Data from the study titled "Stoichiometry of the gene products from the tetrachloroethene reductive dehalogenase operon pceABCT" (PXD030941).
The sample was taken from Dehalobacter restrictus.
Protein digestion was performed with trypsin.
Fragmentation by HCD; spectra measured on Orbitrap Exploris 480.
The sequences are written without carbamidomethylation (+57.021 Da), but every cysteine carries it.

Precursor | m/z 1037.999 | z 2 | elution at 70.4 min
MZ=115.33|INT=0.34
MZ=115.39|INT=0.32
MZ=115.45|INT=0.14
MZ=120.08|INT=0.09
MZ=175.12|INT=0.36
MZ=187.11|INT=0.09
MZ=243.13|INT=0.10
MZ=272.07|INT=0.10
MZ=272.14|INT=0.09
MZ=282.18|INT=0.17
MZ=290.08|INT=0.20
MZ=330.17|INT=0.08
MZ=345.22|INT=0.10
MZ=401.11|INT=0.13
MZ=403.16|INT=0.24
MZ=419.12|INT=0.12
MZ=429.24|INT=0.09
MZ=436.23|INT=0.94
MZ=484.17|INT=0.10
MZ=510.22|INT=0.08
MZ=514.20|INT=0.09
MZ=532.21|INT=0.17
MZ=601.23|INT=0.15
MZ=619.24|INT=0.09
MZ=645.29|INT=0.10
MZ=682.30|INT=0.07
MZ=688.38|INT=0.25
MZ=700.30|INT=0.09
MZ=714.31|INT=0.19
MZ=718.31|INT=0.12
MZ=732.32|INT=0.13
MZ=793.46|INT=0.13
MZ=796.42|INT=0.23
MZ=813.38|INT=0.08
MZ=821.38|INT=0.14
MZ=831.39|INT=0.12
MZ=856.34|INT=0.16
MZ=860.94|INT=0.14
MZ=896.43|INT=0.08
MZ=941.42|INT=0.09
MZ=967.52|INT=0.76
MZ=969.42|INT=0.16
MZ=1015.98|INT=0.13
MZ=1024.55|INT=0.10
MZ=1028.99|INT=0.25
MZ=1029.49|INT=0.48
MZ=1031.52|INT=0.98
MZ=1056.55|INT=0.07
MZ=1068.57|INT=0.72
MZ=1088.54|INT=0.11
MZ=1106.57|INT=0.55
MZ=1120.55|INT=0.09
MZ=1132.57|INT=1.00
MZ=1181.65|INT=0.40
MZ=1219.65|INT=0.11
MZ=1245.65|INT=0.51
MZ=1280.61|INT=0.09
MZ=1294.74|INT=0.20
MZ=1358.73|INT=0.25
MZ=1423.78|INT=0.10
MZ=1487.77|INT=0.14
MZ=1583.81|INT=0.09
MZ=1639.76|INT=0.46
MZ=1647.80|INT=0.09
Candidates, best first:
#1 [Gln->pyro-Glu]-QNEESERIPLTIMDFNR 99%
Formula: C88H139N25O31S | Bond coverage: 10 of 16 | Protein's organism: Dehalobacter restrictus | Order not shown by the fragments: Q1-E3, S5-E6, P9-L10, M13-D14, F15-N16
Labelled peaks:
* 120.08 = immonium F
* 175.12 = y1
* 272.14 = y2-NH3
* 436.23 = y3
* 484.17 = b4
* 682.30 = y5
* 688.38 = y11++
* 796.42 = y13++
* 856.34 = b7
* 860.94 = y14++
* 896.43 = y7
* 969.42 = b8
* 1028.99 = precursor-H2O++
* 1029.49 = precursor-NH3++
* 1106.57 = y9
* 1219.65 = y10
* 1280.61 = b11
* 1358.73 = y11-NH3
* 1487.77 = y12-NH3
* 1639.76 = b14
Apparently also in the isolation window: VSIECELITPIAM[Oxidation]EEGLR, 2+, precursor 1038.52. Ions: b2 187.11, y3 345.22, b4 429.24, b6 718.31, y7 821.38, b7 831.39, y9 1031.52, y10 1132.57, y11 1245.65, y14 1647.80